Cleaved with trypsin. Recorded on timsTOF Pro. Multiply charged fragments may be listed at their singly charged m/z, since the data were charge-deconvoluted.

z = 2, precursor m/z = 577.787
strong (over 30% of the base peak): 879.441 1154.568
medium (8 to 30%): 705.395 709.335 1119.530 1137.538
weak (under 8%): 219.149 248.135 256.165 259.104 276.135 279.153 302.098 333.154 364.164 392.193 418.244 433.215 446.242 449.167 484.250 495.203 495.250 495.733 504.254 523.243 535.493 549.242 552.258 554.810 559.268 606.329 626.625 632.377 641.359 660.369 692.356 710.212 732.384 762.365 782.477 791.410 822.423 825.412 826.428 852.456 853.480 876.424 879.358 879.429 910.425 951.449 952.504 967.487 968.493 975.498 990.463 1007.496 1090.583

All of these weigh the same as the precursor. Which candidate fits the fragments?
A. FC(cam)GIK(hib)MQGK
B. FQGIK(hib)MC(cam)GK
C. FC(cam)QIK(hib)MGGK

Choose B, FQGIK(hib)MC(cam)GK.

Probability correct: 0.90
Labelled peaks: 364.164 -> y_3, 495.203 -> y_4, 709.335 -> y_5, 822.423 -> y_6, 879.441 -> y_7, 1007.496 -> y_8, 504.254 -> y_8 2+, 276.135 -> b_2, 333.154 -> b_3, 446.242 -> b_4, 660.369 -> b_5, 791.410 -> b_6, 951.449 -> b_7, 259.104 -> b_2-NH3, 990.463 -> b_8-H2O, 495.733 -> b_8-H2O 2+, 248.135 -> a_2, 418.244 -> a_4, 632.377 -> a_5, 1154.568 -> precursor